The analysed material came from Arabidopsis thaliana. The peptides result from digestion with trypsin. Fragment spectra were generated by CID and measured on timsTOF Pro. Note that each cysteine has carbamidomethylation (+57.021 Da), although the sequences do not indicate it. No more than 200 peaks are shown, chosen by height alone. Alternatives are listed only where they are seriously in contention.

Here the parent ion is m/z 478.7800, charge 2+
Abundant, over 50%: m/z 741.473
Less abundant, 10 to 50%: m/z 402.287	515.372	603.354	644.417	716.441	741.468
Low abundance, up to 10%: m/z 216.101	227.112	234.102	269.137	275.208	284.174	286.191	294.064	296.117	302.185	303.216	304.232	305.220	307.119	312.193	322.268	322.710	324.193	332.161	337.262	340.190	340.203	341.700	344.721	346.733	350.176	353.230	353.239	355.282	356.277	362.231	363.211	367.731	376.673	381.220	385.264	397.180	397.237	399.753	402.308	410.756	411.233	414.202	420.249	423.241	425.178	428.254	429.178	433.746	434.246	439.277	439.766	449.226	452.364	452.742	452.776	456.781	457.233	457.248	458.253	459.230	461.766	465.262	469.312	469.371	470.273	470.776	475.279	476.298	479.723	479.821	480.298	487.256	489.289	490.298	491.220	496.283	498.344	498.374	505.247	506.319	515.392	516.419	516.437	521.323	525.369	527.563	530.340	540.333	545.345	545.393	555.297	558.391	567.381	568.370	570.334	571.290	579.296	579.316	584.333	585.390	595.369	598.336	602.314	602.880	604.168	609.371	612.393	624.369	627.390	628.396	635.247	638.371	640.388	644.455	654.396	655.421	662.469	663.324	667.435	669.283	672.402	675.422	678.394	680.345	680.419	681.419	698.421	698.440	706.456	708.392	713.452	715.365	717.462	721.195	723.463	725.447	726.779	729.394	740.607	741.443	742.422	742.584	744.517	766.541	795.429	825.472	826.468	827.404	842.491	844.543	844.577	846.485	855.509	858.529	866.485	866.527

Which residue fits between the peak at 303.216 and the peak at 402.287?
The step is 99.071; valine (V) has residue mass 99.068 and matches it.

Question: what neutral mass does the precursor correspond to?
955.545 Da, calculated as (m/z − 1.00728) × 2.

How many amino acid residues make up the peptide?
It contains 8 residues.

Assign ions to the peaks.
303.216 -> y2, 402.287 -> y3, 515.372 -> y4, 644.417 -> y5, 322.710 -> y5^2, 741.468 -> y6, 855.509 -> y7, 428.254 -> y7^2, 216.101 -> b2, 286.191 -> y2-NH3, 385.264 -> y3-NH3, 498.344 -> y4-NH3, 627.390 -> y5-NH3, 723.463 -> y6-H2O, 362.231 -> y6-H2O^2, 425.178 -> b4-NH3, 470.273 -> p-NH3^2, 340.190 -> int(PEI), 470.776 -> p-NH3^2 M+1, 628.396 -> y5-NH3 M+1

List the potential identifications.
TNPEIVKR (confidence 99%)

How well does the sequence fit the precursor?
Calculated m/z 478.7798 implies an error of +0.4 ppm.